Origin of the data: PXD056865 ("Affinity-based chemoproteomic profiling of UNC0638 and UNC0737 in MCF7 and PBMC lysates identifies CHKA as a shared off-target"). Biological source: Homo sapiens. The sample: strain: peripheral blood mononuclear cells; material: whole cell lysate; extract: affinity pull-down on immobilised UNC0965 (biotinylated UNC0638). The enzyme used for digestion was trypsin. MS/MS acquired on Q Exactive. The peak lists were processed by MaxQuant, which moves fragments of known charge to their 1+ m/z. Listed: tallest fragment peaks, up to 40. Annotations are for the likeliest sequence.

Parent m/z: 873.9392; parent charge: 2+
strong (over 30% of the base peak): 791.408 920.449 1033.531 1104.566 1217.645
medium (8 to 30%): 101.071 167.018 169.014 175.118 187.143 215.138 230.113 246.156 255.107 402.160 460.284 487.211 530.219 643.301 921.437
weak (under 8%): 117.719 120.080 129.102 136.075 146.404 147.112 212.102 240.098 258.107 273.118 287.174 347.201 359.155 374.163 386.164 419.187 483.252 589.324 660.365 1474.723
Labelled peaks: 175.118 -> y1+, 246.156 -> y2+, 347.201 -> y3+, 460.284 -> y4+, 589.324 -> y5+, 660.365 -> y6+, 791.408 -> y7+, 920.449 -> y8+, 1033.531 -> y9+, 1104.566 -> y10+, 1217.645 -> y11+, 273.118 -> b2+, 402.160 -> b3+, 530.219 -> b4+, 643.301 -> b5+, 255.107 -> b2-H2O+, 374.163 -> a3+, 187.143 -> LT-CO internal, 215.138 -> LT internal, 230.113 -> QE-CO internal, 240.098 -> QE-H2O internal, 258.107 -> QE internal, 386.164 -> QEQ internal, 101.071 -> Q immonium
Ranked matches:
* (carb)-TQEQLALEMAELTAR (confidence 0.90)
Mods: carbamylation on the N-terminus; Chemical formula: C72H123N21O27S; Monoisotopic mass: 1745.8618 Da; Mass error: +1.2 ppm; Matched intensity: 84%; Backbone bonds with an ion: 13 of 14; Protein match: Moesin (MSN, P26038); Precursor neutral mass: 1745.864 Da; Stretches of unproven order: T1-Q2